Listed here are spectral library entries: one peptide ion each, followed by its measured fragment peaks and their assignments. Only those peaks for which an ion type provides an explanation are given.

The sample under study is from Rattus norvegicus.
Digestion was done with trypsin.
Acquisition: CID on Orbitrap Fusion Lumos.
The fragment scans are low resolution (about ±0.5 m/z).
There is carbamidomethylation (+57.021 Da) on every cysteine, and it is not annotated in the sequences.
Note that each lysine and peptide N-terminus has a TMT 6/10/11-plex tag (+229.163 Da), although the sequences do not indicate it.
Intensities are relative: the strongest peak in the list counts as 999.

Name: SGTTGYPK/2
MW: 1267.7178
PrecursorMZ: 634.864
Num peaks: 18
317.24 71 b1
374.25 53 b2
376.31 65 y1
447.30 30 a3
473.31 999 y2
475.26 132 b3
558.23 40 b4-H2O
576.28 140 b4
577.19 25 b4 M+1
625.87 718 parent-H2O²⁺
693.40 226 y4
768.34 278 a6
778.33 26 b6-H2O
794.38 178 y5
795.36 39 y5 M+1
796.33 709 b6
895.45 70 y6
952.49 187 y7
Confidence: firm

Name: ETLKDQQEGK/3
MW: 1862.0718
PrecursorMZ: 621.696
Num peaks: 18
331.18 43 a1
376.31 31 y1
433.29 125 y2
523.38 999 b5²⁺
562.33 82 y3
615.84 252 parent-H2O³⁺
645.84 44 y7²⁺
651.53 114 b7²⁺
690.46 58 y4
715.98 183 b8²⁺
752.85 115 y9²⁺
801.37 147 y5-NH3
802.35 29 y5-NH3 M+1
818.41 230 y5
819.39 43 y5 M+1
930.49 100 b4
933.49 47 y6
1045.56 30 b5
Confidence: firm

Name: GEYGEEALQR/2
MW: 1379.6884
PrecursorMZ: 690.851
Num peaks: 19
287.26 58 b1
303.09 104 y2
416.24 172 b2 or y3
487.26 374 y4
579.30 94 b3
608.30 68 a4
616.30 337 y5
619.29 59 b4-NH3
636.36 229 b4
681.86 999 parent-H2O²⁺
737.29 65 a5
765.26 370 b5
802.38 106 y7
866.34 75 a6
894.40 512 b6
965.47 847 y8
1078.56 341 b8
1094.52 63 y9
1206.60 289 b9
Confidence: firm